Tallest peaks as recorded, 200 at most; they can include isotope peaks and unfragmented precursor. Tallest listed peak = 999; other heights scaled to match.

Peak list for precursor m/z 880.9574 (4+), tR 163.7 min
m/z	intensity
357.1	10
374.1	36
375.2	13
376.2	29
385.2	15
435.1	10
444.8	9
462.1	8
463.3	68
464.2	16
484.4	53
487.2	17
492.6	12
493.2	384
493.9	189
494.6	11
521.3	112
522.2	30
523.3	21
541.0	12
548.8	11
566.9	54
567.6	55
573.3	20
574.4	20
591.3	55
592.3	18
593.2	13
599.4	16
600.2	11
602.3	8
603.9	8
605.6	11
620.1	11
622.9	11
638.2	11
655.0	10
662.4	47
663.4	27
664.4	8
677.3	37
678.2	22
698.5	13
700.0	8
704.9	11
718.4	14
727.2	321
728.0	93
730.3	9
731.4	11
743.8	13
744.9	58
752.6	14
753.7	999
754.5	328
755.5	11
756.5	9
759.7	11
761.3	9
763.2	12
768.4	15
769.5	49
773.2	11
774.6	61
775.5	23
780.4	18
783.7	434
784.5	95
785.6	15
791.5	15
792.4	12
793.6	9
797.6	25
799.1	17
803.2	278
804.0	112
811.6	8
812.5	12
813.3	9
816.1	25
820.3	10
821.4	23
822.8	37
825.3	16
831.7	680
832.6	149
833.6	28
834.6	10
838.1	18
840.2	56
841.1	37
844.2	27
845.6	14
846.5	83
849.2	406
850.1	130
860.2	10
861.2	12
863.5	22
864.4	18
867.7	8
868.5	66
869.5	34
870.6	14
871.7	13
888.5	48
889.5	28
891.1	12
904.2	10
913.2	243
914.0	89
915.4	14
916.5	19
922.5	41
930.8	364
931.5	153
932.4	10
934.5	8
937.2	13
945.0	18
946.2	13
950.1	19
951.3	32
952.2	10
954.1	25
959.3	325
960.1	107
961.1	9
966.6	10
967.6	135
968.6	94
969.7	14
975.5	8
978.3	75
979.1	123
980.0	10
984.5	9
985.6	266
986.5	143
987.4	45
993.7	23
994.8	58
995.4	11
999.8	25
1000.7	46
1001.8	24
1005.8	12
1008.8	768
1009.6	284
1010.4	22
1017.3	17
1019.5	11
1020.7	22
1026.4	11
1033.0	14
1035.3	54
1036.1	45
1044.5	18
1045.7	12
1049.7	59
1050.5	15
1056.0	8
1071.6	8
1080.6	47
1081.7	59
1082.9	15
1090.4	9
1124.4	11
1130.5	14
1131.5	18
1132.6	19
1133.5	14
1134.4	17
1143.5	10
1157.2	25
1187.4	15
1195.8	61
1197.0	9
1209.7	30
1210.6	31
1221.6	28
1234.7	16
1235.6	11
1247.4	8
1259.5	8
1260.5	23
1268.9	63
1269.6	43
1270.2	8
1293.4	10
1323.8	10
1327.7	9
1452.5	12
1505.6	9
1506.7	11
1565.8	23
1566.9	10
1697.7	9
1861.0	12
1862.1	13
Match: (tmt)-DNNPVVVLENELMYGVPFEFPPEAQSK(tmt) (firm, 99%)
Monoisotopic mass: 3519.8002 Da | Matched intensity: 57% | Source protein: Pyruvate dehydrogenase E1 component subunit beta, mitochondrial (PDHB, P11177) | Protein's organism: Homo sapiens | Precursor neutral mass: 3519.800 Da
Assigned peaks: 376.2 is y(1), 463.3 is y(2), 464.2 is y(2) isotope, 493.2 is y(7)(2+), 566.9 is y(8)(2+), 573.3 is b(3), 591.3 is y(3), 592.3 is y(3) isotope, 662.4 is y(4), 727.2 is b(11)(2+), 753.7 is y(11)(2+), 769.5 is b(5), 783.7 is b(12)(2+), 803.2 is y(12)(2+), 831.7 is y(13)(2+), 849.2 is b(13)(2+), 868.5 is b(6), 869.5 is b(6) isotope, 888.5 is y(6), 889.5 is y(6) isotope, 913.2 is y(14)(2+), 930.8 is b(14)(2+), 959.3 is b(15)(2+), 967.6 is b(7), 968.6 is b(7) isotope, 985.6 is y(7), 986.5 is y(7) isotope, 1008.8 is b(16)(2+), 1035.3 is y(16)(2+), 1080.6 is b(8), 1209.7 is b(9), 1565.8 is b(12), 1566.9 is b(12) isotope

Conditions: The sample was obtained from Homo sapiens. Experimental condition: fraction: 5. Proteolytic enzyme: trypsin. Data were collected with CID fragmentation on Orbitrap Fusion Lumos. The fragment scans are low resolution (about ±0.5 m/z).